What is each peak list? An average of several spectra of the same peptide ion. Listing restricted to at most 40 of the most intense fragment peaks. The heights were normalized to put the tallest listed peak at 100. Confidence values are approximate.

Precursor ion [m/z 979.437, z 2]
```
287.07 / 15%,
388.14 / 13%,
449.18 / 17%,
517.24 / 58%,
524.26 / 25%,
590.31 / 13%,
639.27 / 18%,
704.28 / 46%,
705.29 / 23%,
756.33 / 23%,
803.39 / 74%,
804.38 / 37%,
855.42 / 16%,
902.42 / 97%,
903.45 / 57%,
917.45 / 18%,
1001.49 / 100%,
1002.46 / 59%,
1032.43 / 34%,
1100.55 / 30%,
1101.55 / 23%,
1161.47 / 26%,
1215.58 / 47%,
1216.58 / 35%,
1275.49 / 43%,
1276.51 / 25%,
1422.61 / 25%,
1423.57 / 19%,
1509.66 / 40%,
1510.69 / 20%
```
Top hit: DVAYSFNEDDDAVAAEVK
How sure: 0.90
Modified residues: none
Molecular formula: C84H124N20O34
Theoretical neutral mass: 1956.8589 Da
Matched intensity: 30%
Cleavages seen: 7 of 17
Protein's organism: Zea mays
Order taken from the database: D1-Y4, D10-V13, A14-K18
Assignments: y5 517.24 | y9 917.45 | y10 1032.43 | y11 1161.47 | y12 1275.49 | y13 1422.61 | y14 1509.66 | b4 449.18 | y12 13C 1276.51 | y13 13C 1423.57 | y14 13C 1510.69

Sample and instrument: organism=Zea mays. Ion dissociation was performed by HCD. Fragment masses are of low resolution, good to about 0.5 m/z.